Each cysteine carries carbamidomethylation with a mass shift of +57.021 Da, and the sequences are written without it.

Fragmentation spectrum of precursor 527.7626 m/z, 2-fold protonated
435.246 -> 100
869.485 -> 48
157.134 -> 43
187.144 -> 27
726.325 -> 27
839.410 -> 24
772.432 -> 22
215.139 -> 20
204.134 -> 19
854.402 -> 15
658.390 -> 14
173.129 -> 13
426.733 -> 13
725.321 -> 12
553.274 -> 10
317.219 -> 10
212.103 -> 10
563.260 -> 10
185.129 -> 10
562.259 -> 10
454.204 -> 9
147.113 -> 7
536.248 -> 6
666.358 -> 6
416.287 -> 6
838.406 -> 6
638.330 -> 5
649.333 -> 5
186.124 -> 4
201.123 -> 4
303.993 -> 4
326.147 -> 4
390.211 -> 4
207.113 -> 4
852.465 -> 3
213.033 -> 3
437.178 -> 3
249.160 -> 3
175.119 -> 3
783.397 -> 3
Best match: SISEGTFSAR, probability 0.90
Mods: none
Molecular formula: C44H71N13O17
Theoretical neutral mass: 1053.5091 Da
Precursor error: +1.5 ppm
Backbone bonds with an ion: 3 of 9
Protein's organism: Bos taurus
Observed mass: 1053.511 Da
Order taken from the database: S1-I2, S3-E4, G5-A9
Marked peaks: 173.129 is a2; 175.119 is y1; 201.123 is b2; 638.330 is y6; 854.402 is y8

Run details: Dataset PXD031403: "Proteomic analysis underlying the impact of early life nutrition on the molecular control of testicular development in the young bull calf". The specimen is from Bos taurus. Sample details: material: testes parenchyma. The protein sample was treated with trypsin for digestion. The instrument was Q Exactive, and the fragmentation method was HCD.